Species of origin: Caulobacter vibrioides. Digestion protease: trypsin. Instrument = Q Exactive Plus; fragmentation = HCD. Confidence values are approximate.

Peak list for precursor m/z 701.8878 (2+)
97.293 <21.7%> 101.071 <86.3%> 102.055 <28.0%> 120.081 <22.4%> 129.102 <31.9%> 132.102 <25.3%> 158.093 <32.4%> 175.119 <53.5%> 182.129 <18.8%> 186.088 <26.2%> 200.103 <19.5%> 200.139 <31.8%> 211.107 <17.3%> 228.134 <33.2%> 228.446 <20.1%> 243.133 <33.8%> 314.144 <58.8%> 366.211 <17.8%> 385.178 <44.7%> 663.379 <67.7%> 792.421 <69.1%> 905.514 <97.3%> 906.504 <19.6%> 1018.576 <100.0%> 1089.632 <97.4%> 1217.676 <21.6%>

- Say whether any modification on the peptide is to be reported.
  Modifications to report: none.

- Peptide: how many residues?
  The peptide has 12 residues.

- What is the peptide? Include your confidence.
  {"NAQALLEFVIER": "very strong, 99%"}

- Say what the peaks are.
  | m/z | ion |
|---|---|
| 1018.576 | y8 |
| 1089.632 | y9 |
| 905.514 | y7 |
| 101.071 | imm Q |
| 792.421 | y6 |
| 663.379 | y5 |
| 314.144 | b3 |
| 175.119 | y1 |
| 385.178 | b4 |
| 243.133 | internal LE |
| 158.093 | a2 |
| 102.055 | imm E |
| 186.088 | b2 |
| 120.081 | imm F |
| 1217.676 | y10 |
| 200.103 | internal AQ |